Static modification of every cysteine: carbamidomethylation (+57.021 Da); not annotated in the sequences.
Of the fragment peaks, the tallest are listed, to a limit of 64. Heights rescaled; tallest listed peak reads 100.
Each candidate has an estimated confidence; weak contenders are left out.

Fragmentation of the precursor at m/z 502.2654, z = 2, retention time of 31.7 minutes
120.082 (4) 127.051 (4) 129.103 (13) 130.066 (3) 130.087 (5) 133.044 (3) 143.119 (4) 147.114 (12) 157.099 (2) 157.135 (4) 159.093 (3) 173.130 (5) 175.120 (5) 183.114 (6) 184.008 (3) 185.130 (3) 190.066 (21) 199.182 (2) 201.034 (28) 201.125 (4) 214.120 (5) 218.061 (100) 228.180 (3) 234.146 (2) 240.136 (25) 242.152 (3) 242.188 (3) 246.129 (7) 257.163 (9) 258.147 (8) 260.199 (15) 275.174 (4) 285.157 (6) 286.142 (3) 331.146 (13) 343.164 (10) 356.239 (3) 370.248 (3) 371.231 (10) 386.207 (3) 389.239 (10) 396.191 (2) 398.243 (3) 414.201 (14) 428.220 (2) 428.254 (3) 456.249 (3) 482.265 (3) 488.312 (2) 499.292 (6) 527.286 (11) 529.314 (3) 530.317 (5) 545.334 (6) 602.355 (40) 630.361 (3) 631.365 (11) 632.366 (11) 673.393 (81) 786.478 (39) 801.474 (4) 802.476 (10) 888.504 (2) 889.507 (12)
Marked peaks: 147.114 is y1, 260.199 is y2, 389.239 is y3, 488.312 is y4, 545.334 is y5, 602.355 is y6, 673.393 is y7, 786.478 is y8, 218.061 is b2, 331.146 is b3, 129.103 is y1-H2O, 130.087 is y1-NH3, 242.188 is y2-H2O, 371.231 is y3-H2O, 190.066 is a2, 157.099 is int(GV), 157.135 is int(IA-CO), 185.130 is int(IA), 214.120 is int(GGV), 242.152 is int(IAG), 285.157 is int(AGGV), 286.142 is int(GVE), 343.164 is int(GGVE), 133.044 is C(cam) immonium
Likeliest peptide: GCIAGGVELK (almost certain, 99%)
Mods: only the fixed ones | Mass error: -0.6 ppm | Source protein: Rho GTPase-activating protein 190 isoform X1 (LOC113498072, A0A7E5VZJ4) | Location: 1495-1504 | Observed mass: 1002.516 Da | Stretches of unproven order: G1-C2

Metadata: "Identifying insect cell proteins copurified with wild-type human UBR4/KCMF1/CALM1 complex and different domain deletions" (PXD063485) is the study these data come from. The sample comes from Trichoplusia ni. The sample: strain: High Five cells; material: purified recombinant human UBR4/KCMF1/CALM1 complex with copurified insect proteins; extract: HisTrap affinity and size-exclusion purification. The peptides result from digestion with trypsin. Fragment spectra were generated by HCD and measured on Orbitrap Exploris 480.